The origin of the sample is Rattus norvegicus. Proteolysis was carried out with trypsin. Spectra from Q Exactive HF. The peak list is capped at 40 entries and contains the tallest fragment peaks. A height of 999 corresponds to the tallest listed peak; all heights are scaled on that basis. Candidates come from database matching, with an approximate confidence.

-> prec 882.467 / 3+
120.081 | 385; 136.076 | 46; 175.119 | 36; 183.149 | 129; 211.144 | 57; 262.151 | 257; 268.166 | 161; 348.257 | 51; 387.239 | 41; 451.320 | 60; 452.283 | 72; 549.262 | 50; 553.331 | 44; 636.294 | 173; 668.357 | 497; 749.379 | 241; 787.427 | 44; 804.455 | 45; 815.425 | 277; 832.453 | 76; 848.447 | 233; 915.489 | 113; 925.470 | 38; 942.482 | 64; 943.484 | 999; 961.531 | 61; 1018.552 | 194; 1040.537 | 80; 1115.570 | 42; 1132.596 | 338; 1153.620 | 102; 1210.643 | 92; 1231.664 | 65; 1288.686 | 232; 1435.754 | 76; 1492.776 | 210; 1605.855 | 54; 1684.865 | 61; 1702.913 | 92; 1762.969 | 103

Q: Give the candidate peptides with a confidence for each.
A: [+304.2071]-FTDFQPLGFGVNGLVLSATDSR
Assignment confidence: 0.99
Other contenders: nothing close

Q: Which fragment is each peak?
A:
- imm(F), 120.08
- y1+, 175.12
- internal PL-CO, 183.15
- internal PL, 211.14
- y2+, 262.15
- internal PLG, 268.17
- b1+, 452.28
- y5+, 549.26
- b2+, 553.33
- y6+, 636.29
- b3+, 668.36
- y7+, 749.38
- a4+, 787.43
- b4+, 815.43
- y8+, 848.45
- a5+, 915.49
- b5-H2O+, 925.47
- b5+, 943.48
- y9+, 961.53
- y10+, 1018.55
- b6+, 1040.54
- y11-NH3+, 1115.57
- y11+, 1132.60
- b7+, 1153.62
- b8+, 1210.64
- y12+, 1231.66
- y13+, 1288.69
- y14+, 1435.75
- y15+, 1492.78
- y16+, 1605.86
- b13+, 1684.87
- y17+, 1702.91

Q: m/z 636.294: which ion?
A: Peak m/z 636.294 -> y6+: the last 6 residues (SATDSR), charge 1+.

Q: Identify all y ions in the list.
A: y1, y2, y5, y6, y7, y8, y9, y10, y11, y12, y13, y14, y15, y16 and y17.

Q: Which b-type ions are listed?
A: b1, b2, b3, b4, b5, b6, b7, b8 and b13.